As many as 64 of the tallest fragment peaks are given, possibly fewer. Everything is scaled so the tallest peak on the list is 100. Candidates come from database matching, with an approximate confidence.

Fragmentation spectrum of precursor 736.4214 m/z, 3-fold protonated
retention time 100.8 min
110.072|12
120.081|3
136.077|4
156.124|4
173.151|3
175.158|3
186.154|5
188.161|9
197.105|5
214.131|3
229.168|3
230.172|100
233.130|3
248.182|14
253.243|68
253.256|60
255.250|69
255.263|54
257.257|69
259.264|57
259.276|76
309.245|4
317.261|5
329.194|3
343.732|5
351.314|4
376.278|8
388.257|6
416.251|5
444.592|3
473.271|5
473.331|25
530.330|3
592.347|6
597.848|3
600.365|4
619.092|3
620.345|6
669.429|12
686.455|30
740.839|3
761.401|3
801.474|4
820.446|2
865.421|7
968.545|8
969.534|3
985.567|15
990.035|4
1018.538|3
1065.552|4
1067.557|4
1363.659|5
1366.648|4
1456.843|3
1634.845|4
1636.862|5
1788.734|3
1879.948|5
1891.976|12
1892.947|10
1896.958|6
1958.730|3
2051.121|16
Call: [TMT6plex]-WGFMNK[TMT6plex]PSDGRPK[TMT6plex]
Assignment confidence: 99%
Mods: a TMT 6/10/11-plex tag on the N-terminus, a TMT 6/10/11-plex tag on K6 and a TMT 6/10/11-plex tag on K13 | Theoretical neutral mass: 2206.2290 Da | Precursor error: +6.1 ppm | Cleavages seen: 9 of 12 | Protein: NADH dehydrogenase [ubiquinone] flavoprotein 1, mitochondrial (MGAL_10B050832, A0A8B6BFI3) | Taxon: Mytilus galloprovincialis | Observed mass: 2206.242 Da
Ion assignments: 230.172 (cleaved tag); 686.455 (y(4)); 473.331 (y(2)); 985.567 (y(7)); 669.429 (y(4)-NH3); 376.278 (y(1)); 968.545 (y(7)-NH3); 865.421 (b(5)); 620.345 (b(3)); 592.347 (a(3)); 388.257 (a(1)); 343.732 (y(4)(2+)); 416.251 (b(1)); 473.271 (b(2)); 801.474 (y(5)); 761.401 (b(9)(2+)); 120.081 (immonium F)

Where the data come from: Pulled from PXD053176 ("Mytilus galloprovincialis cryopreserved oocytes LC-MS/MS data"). The analysed material came from Mytilus galloprovincialis. Digestion of the proteins employed trypsin. Which instrument? LTQ Orbitrap Elite.